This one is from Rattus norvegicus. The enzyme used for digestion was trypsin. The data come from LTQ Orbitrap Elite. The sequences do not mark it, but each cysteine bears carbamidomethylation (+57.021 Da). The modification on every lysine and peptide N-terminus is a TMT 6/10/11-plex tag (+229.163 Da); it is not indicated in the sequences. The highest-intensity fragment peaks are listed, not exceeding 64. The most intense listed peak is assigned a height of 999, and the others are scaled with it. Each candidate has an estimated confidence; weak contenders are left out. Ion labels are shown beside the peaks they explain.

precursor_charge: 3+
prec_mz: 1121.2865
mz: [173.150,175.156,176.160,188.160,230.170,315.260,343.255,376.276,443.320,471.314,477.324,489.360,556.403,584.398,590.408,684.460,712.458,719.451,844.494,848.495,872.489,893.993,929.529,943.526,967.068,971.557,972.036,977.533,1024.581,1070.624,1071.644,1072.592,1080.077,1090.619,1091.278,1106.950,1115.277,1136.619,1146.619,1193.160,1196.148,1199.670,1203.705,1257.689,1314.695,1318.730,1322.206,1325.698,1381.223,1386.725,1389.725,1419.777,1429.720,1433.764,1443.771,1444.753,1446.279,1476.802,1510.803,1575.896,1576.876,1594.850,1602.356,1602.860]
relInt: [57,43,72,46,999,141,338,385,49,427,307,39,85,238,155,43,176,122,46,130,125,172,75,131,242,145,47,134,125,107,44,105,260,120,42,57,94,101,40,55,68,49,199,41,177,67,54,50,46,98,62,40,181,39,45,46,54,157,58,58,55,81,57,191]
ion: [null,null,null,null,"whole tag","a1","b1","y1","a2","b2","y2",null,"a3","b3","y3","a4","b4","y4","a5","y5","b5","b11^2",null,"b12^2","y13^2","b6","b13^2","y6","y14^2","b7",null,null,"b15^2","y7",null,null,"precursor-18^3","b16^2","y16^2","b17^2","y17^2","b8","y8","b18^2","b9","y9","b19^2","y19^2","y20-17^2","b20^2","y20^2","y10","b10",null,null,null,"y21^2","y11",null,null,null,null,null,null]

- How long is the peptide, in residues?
  23 residues in total.

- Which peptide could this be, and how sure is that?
  LQIQCVVEDDKVGTDLLEEEITK (confidence 0.99)

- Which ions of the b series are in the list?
  b1, b2, b3, b4, b5, b6, b7, b8, b9, b10, b11, b12, b13, b15, b16, b17, b18, b19 and b20.

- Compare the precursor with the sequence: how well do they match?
  +2.1 ppm, based on a calculated m/z of 1121.2842.

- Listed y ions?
  y1, y2, y3, y4, y5, y6, y7, y8, y9, y10, y11, y13, y14, y16, y17, y19, y20 and y21.